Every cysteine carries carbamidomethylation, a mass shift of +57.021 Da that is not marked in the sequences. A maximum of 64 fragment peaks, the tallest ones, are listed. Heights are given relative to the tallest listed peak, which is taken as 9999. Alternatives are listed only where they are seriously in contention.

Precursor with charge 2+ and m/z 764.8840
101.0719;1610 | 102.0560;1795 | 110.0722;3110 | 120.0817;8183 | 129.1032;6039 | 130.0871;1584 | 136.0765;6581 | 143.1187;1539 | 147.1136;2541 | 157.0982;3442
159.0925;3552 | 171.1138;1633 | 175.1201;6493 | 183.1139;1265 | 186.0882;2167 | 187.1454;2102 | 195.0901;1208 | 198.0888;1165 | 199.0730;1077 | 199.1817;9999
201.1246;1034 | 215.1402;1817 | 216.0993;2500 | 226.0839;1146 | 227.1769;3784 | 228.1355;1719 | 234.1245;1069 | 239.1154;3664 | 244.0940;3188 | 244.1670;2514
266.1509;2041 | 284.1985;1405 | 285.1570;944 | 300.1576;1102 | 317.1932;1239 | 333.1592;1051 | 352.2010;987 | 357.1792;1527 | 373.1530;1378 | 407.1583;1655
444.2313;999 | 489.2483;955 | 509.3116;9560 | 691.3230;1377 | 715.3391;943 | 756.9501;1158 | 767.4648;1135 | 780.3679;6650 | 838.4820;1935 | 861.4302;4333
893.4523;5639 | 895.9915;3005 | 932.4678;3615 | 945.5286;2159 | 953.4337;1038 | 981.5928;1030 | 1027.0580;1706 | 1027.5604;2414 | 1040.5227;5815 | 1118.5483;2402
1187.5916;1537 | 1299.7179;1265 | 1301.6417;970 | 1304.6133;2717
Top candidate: GVANFFLGNYEAAR [99%]
Elemental formula: C70H101N19O20; Calculated mass: 1527.7470 Da; Matched intensity: 36%; Taxon: Candida albicans; Measured neutral mass: 1527.753 Da
Assigned peaks:
y1: 175.1201
y3: 317.1932
y7: 780.3679
y8: 893.4523
y9: 1040.5227
y10: 1187.5916
y11: 1301.6417
b2: 157.0982
b3: 228.1355
b5: 489.2483
a2: 129.1032
int(VAN): 285.1570
int(ANF): 333.1592
int(NYE): 407.1583
immonium E: 102.0560
immonium F: 120.0817
immonium Y: 136.0765

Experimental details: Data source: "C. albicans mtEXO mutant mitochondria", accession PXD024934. Sample species: Candida albicans. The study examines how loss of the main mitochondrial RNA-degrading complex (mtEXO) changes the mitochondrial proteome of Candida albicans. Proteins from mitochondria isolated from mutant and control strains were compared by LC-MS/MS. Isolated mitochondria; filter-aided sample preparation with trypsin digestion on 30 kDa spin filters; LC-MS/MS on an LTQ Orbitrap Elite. Conditions of this sample: material: isolated mitochondria; extract: FASP trypsin digest. Proteolysis: trypsin. The fragmentation method was HCD, and the measurements were made on LTQ Orbitrap Elite.